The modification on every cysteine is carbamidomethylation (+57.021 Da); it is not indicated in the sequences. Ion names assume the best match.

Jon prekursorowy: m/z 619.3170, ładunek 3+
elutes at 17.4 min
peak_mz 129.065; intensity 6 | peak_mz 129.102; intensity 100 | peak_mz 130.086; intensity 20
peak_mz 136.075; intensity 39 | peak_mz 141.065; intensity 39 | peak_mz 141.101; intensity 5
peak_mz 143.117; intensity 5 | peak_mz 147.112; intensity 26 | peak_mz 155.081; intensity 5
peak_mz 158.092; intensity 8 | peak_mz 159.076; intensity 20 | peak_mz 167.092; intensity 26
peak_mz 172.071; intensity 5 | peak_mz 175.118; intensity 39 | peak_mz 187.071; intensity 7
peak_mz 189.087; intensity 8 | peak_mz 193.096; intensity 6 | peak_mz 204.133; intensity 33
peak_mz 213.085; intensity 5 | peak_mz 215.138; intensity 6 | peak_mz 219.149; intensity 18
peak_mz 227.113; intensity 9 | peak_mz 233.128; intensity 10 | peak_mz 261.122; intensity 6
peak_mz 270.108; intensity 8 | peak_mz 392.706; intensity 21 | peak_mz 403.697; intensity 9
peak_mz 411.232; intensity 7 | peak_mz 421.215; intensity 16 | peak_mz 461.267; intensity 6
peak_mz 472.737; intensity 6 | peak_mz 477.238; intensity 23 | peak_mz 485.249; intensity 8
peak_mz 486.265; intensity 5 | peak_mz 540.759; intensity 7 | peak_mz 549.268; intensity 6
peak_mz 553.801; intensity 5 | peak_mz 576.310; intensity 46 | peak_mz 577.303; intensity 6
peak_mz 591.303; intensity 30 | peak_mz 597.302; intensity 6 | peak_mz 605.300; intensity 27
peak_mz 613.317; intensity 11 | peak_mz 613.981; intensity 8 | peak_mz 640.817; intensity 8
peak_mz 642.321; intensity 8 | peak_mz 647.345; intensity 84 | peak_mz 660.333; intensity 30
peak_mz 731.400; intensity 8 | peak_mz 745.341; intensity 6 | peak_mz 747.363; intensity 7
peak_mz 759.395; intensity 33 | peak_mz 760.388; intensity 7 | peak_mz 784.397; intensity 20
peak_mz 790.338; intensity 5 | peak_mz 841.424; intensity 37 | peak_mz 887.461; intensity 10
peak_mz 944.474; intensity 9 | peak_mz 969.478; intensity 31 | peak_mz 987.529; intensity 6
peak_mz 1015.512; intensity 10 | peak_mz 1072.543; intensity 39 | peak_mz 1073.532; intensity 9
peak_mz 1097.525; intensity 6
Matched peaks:
y1 +R	175.118
y4 +SNT	477.238
y5 +V	576.310
y6 +A	647.345
y7 +H	784.397
y7²⁺	392.706
y8 +G	841.424
y8²⁺	421.215
y10 +GA	969.478
y10²⁺	485.249
y11 +Q	1097.525
y11²⁺	549.268
y13²⁺ +SV	642.321
b4	486.265
b6 +SS	660.333
b7 +V	759.395
b8 +Q	887.461
b9 +G	944.474
b9²⁺	472.737
b10 +A	1015.512
b11 +G	1072.543
b12²⁺ +H	605.300
b13²⁺ +A	640.817
y1-NH3	158.092
y11-NH3²⁺	540.759
b2-NH3	227.113
a7	731.400
prec-H2O³⁺	613.317
internal GA	129.065
Interpretation: SRLESSVQGAGHAVSNTR
Chance of being right: 0.99
Modifications: none
Molecular formula: C74H126N28O28
Theoretical neutral mass: 1854.9296 Da
Error: -0.3 ppm
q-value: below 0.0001
Source protein: Peptidase M16C associated domain-containing protein (PHATRDRAFT_232, B7FSD7)
Residues: 678-695
Species: Phaeodactylum tricornutum
Measured neutral mass: 1854.929 Da
Residues whose order the peaks leave open: S1-E4, S15-T17

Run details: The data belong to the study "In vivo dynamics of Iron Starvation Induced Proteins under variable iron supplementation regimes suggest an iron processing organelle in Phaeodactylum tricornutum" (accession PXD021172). Sample: Phaeodactylum tricornutum. Conditions of this sample: material: cells. Protein cleavage by trypsin. Analysis was carried out on Q Exactive Plus.